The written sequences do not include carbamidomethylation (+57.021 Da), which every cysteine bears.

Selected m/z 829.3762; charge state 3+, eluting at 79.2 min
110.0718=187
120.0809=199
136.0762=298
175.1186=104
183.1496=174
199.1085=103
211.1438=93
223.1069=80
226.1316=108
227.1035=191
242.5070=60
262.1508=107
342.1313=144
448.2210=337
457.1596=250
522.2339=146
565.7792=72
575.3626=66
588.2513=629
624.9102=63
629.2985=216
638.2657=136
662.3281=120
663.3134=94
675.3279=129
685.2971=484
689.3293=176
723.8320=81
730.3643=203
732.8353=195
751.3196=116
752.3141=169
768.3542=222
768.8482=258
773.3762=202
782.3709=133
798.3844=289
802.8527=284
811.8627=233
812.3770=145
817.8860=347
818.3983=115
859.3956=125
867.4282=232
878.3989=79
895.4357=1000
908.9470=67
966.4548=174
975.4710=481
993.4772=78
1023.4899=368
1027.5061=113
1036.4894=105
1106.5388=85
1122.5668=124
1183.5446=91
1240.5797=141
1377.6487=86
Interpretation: (-17.03)-QVRPEHPAETEYDSLYPEDDL
Match probability: 0.90
Calculated mass: 2485.0921 Da | Intensity explained: 28% | Protein: Fibrinogen gamma chain (FGG, P02679) | Species: Homo sapiens | Neutral mass: 2485.107 Da | Residues whose order the peaks leave open: Q1-H6, P7-E9, T10-E11, Y12-D13, P17-L21
Ions assigned: 110.0718 [imm(H)], 136.0762 [imm(Y)], 342.1313 [internal-PED], 457.1596 [internal-PEDD], 588.2513 [y5], 629.2985 [b11^2], 730.3643 [b6], 751.3196 [y6], 768.3542 [b13^2], 802.8527 [b14-H2O^2], 811.8627 [b14^2], 859.3956 [b15-H2O^2], 1027.5061 [b9], 1240.5797 [b11-NH3]

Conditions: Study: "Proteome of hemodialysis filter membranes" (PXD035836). The origin of the sample is Homo sapiens. Conditions of this sample: material: hemodialysis membrane eluate; clinical group: end stage renal disease; treatment: hemodialysis; extract: chaotropic buffer elution; time: day 5; method: Orbitrap Exploris 480 with FAIMS. Protease: trypsin. Fragmented by HCD.